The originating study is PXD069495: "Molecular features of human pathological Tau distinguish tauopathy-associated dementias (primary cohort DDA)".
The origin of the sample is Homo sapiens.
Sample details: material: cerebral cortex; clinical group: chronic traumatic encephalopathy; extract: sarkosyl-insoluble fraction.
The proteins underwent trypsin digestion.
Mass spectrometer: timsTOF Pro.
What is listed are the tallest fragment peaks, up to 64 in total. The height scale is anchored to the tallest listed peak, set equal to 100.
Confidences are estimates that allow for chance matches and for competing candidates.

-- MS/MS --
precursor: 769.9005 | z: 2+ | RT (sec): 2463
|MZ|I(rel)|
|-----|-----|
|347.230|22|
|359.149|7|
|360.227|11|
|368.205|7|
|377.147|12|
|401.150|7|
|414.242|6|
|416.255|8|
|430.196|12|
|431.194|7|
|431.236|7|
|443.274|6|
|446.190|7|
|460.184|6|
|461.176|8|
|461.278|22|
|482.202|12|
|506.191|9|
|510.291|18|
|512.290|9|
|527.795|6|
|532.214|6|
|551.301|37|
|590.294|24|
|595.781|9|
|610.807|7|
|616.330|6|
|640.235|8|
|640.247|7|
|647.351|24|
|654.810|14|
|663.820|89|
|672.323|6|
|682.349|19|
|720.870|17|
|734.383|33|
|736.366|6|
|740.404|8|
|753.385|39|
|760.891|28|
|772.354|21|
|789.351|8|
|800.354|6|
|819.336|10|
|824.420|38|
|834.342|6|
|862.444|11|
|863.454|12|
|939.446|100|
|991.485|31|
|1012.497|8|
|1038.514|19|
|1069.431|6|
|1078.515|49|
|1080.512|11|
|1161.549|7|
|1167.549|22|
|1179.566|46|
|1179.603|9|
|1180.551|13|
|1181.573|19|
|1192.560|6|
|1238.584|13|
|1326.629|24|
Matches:
1) VLFTSEQSHYSIK [almost certain]
Mods: none | Monoisotopic mass: 1537.7777 Da | Mass error: +5.7 ppm | Matched intensity: 43% | Bond coverage: 9 of 12 | Protein match: Glutamate decarboxylase 1 (GAD1, Q99259) | Protein positions: 283-295 | Taxon: Homo sapiens | Neutral mass: 1537.786 Da | Peptide ends: one end was not made by the enzyme
Identified fragments:
y3 347.23
y4 510.29
y5 647.35
y6 734.38
y7 862.44
y8 991.49
y9 1078.52
y10 1179.57
y11 1326.63
y11^2+ 663.82
b3 360.23
b4 461.28
b10 1192.56
y10-18 1161.55
y11-18^2+ 654.81
prec-18^2+ 760.89
int(TSEQ) 446.19
int(EQSH) 482.20
y7 13C 863.45